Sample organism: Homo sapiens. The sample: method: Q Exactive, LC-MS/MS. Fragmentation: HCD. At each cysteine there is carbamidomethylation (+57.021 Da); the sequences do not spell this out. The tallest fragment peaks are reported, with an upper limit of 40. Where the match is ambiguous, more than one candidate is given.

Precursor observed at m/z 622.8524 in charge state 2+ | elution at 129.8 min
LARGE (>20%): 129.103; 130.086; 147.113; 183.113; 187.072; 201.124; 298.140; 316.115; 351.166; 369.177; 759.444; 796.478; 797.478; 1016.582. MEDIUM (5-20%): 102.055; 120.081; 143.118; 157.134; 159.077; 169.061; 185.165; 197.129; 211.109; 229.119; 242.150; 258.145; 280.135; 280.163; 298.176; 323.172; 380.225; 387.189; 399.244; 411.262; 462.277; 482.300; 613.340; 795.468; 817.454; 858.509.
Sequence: EVSAVPTVLAMK
Confidence: 90%
Not ruled out: none
Modifications: none
Error: +4.5 ppm
Bonds covered: 5 of 11
Source protein: Thioredoxin, mitochondrial (TXN2, Q99757)
Location: 129-140
Neutral mass: 1243.690 Da
Stretches of unproven order: E1-V2, S3-A4, P6-V8, L9-M11
Interpreted peaks:
* 102.055 = a_1+
* 129.103 = y_1-H2O+
* 130.086 = y_1-NH3+
* 147.113 = y_1+
* 159.077 = int SA
* 197.129 = int VP
* 201.124 = a_2+
* 211.109 = b_2-H2O+
* 229.119 = b_2+
* 258.145 = int VSA
* 298.140 = b_3-H2O+
* 298.176 = int VPT
* 369.177 = b_4-H2O+
* 380.225 = y_7++
* 387.189 = b_4+
* 411.262 = int PTVL
* 462.277 = y_4+
* 482.300 = int PTVLA
* 613.340 = int PTVLAM
* 759.444 = y_7+
* 858.509 = y_8+
* 1016.582 = y_10+